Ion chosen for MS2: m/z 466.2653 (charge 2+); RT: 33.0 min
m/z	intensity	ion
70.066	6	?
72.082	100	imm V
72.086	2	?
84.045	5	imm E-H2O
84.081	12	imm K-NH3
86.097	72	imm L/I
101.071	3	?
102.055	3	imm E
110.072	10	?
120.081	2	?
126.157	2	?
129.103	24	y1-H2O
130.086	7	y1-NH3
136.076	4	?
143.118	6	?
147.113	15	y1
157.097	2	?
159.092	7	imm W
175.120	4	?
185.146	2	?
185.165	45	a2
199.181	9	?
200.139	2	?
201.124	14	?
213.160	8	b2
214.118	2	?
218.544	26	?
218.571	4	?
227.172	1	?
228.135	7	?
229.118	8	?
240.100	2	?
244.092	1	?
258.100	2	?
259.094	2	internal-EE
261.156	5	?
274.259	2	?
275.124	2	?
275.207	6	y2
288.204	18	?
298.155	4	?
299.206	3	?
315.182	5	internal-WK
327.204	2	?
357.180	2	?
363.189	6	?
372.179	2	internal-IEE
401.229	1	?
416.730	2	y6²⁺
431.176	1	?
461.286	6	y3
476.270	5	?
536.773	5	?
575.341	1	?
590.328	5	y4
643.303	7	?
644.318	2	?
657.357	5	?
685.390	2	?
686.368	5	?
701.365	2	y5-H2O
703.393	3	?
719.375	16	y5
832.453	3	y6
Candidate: VIEEWKK
Probability correct: 99%
Formula: C44H70N10O12 | Precursor error: -1.5 ppm | Backbone bonds with an ion: 6 of 6 | Protein's organism: Drosophila melanogaster | Precursor neutral mass: 930.516 Da

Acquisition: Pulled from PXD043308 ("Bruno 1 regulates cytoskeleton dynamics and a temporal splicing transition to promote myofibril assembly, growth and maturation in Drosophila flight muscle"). The sample under study is from Drosophila melanogaster. Experimental condition: material: flight muscle. Proteins were proteolysed with trypsin. Instrument and fragmentation method: Q Exactive HF, HCD.